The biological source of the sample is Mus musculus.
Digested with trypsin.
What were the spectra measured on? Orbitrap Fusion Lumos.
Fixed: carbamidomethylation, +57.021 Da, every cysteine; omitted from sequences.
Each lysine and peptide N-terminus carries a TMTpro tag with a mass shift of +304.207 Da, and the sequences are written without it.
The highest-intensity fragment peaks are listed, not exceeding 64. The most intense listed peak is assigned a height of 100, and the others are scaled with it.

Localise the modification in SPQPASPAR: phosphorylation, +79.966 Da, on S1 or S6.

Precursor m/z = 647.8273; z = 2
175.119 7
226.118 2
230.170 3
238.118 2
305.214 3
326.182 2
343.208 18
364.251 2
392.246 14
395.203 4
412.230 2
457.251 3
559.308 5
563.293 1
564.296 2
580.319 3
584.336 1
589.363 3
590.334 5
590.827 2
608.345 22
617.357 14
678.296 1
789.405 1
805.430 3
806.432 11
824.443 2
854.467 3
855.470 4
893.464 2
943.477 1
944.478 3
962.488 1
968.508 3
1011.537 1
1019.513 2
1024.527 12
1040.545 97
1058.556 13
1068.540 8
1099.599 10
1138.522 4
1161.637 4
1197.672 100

The fragment evidence, b1+ at 392.246, b3+ at 617.357 and y6+ at 678.296, agrees with S6 but not with S1. So it is S6: SPQPAS[Phospho]PAR.

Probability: 0.99
Labelled peaks: {"175.119": "y1+", "305.214": "cleaved tag", "326.182": "y3-NH3+", "343.208": "y3+", "364.251": "a1+", "392.246": "b1+", "412.230": "y4-H3PO4+", "580.319": "y6-H3PO4+", "589.363": "a3+", "617.357": "b3+", "678.296": "y6+", "805.430": "y8-H3PO4+", "854.467": "b6-H3PO4+"}